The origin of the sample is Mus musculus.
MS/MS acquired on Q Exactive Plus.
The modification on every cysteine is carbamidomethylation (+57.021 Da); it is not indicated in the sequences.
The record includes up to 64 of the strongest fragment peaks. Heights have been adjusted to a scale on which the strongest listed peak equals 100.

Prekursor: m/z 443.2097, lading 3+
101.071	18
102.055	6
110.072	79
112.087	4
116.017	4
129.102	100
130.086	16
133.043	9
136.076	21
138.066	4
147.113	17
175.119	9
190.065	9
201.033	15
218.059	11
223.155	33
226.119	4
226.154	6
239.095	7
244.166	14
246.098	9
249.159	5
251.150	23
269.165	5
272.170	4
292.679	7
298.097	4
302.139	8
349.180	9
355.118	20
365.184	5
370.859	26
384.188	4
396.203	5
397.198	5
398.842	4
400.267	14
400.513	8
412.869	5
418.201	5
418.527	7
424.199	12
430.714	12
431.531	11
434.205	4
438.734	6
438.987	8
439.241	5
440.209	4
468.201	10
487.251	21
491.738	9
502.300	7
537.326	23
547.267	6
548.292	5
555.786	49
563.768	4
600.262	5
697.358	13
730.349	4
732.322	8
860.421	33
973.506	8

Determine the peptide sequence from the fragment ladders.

Given a precursor m/z of 443.2097 and a charge of 3+, the neutral mass equals 1326.607 Da.

y ions: C-terminus first, starting mass water plus a proton (19.018):
y1 147.113: +128.095 = K
y2 244.166: +97.053 = P
y3 400.267: +156.101 = R
y4 537.326: +137.059 = H
y5 697.358: +160.032 = C(+57.02)
y6 860.421: +163.063 = Y
y7 973.506: +113.085 = L/I
Last y ion to MH+: 354.11 = an unassigned stretch

The b ladder begins at 1.007 (a proton) and is read from the N-terminus:
b2 218.059: +217.052 = a gap (could be C(+57.02) + G, in either order)
b3 355.118: +137.059 = H
b4 468.201: +113.083 = L/I

So far the sequence reads [217.052]HLYCHRPK, with masses in place of the unread parts. L = Leu or Ile.

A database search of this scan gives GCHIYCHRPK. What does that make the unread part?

217.052 Da is GC[Carbamidomethyl], whose residues add up to 217.052.
Calculated mass 1326.607 Da; observed 1326.607 Da.

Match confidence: 0.99
Peak annotations: 147.113 y1 +K, 244.166 y2 +P, 400.267 y3 +R, 537.326 y4 +H, 269.165 y4++, 697.358 y5 +C, 349.180 y5++, 860.421 y6 +Y, 430.714 y6++, 973.506 y7 +I, 487.251 y7++, 555.786 y8++ +H, 370.859 y8+++, 424.199 y9+++ +C, 218.059 b2 +GC, 355.118 b3 +H, 468.201 b4 +I, 129.102 y1-H2O, 130.086 y1-NH3, 226.154 y2-H2O, 547.267 y8-NH3++, 190.065 a2, 440.209 a4, 223.155 internal HI-CO, 251.150 internal HI, 298.097 internal CH, 110.072 Imm-H, 112.087 Imm-R-NH3, 133.043 Imm-C(cam), 136.076 Imm-Y